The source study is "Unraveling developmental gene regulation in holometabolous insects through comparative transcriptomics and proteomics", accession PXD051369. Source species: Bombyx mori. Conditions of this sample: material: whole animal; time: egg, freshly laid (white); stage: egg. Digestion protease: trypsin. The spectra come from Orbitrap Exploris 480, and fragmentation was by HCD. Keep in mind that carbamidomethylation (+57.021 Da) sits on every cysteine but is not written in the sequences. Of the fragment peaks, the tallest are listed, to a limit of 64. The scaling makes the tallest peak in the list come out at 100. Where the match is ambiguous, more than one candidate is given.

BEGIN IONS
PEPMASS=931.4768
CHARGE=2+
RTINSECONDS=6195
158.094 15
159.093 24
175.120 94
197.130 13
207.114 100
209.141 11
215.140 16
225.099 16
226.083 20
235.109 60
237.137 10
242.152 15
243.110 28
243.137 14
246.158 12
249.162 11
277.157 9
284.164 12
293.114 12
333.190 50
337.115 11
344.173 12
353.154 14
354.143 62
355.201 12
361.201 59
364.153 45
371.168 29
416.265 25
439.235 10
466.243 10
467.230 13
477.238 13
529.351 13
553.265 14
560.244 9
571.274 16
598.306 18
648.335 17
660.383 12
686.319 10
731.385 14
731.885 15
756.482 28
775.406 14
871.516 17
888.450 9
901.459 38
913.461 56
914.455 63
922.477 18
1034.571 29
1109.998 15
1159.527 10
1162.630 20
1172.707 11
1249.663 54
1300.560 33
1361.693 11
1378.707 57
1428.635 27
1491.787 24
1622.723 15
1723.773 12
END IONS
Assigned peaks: 158.094: y1-NH3; 175.120: y1; 225.099: b2-H2O; 226.083: b2-NH3; 242.152: GLA internal; 243.110: b2; 246.158: y2; 354.143: b3-NH3; 371.168: b3; 416.265: y4; 466.243: b4-H2O; 467.230: b4-NH3; 529.351: y5; 756.482: y7; 922.477: precursor-H2O++; 1034.571: y9; 1162.630: y10; 1249.663: y11; 1378.707: y12; 1491.787: y13
Best candidate: QNQIESQYDNLLGLAR 99%
PTMs: none | Formula: C79H128N24O28 | Calculated monoisotopic mass: 1860.9330 Da | Precursor error: +3.3 ppm | Intensity explained: 38% | Bonds covered: 11 of 15 | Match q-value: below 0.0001 | Precursor neutral mass: 1860.939 Da | Residues the ladder does not order: Q1-N2, Y8-D9, N10-L11, G13-L14